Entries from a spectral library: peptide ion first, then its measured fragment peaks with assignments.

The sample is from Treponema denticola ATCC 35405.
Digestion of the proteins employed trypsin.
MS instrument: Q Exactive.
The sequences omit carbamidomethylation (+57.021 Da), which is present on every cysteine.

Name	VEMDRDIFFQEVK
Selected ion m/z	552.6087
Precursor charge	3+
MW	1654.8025
(120.081,100) imm(F)
(201.123,52) a2
(129.102,42) y1-H2O
(147.113,37) y1
(130.086,28) y1-NH3
(246.181,23) y2
(229.118,19) b2
(1182.525,18)
(746.313,15) b6
(907.397,15)
(778.354,14)
(276.133,12) FQ internal
(357.214,12) y3-H2O
(1154.532,11)
(175.119,11)
(1054.468,11)
(1311.565,11)
(518.202,10) MDRD internal
(136.076,9)
(925.418,9)
(258.108,9) QE internal
(647.239,8)
(183.113,8)
(405.177,8) FQE internal
(1283.563,8)
(760.331,7)
(375.225,7) y3
(233.165,7) IF-CO internal
(165.102,7)
(1053.483,7)
(650.348,7) y5
(1026.480,6)
(226.118,6)
(889.382,5)
(714.347,5) y11^2+
(797.413,5) y6
(204.134,5)
(486.258,5) y4-NH3
(504.279,5)
(267.150,5) FF-CO internal
(631.286,5) b5
(734.386,5)
(503.281,5) y4
(897.427,4)
(831.404,4) a7
(240.098,4) QE-H2O internal
(742.320,4)
(241.081,4)
(581.341,4)
(732.335,4)
(187.144,4)
(619.358,4)
(859.396,4) b7
(325.187,4)
(230.116,4)
(185.092,3)
(228.171,3) y2-H2O
(879.408,3)
(1253.589,3)
(158.093,3)
(235.119,3)
(485.275,3) y4-H2O
(272.136,3) DR internal
(674.333,3)
(211.144,3)
(261.160,3) IF internal
(1382.657,3)
(167.081,3)
(423.199,3) FFQ internal
(1025.499,3)
(197.129,3)
(255.109,3)
(1294.551,3)
(157.097,2)
(1293.547,2)
(159.091,2)
(173.128,2)
(1006.464,2) b8
(775.340,2)
(245.127,2)
(260.197,2)
(403.176,2) MDR internal
(648.834,2) y10^2+
(212.104,2)
(665.357,2)
(388.151,2)
(215.139,2)
(419.169,2)
(711.344,2)
(416.206,2)
(203.067,2)
(501.176,1)
(217.137,1)
(183.149,1)
(157.061,1)
(166.061,1)
(666.343,1)
(449.218,1)
(295.144,1) FF internal
(1164.524,1)
Estimated confidence: confident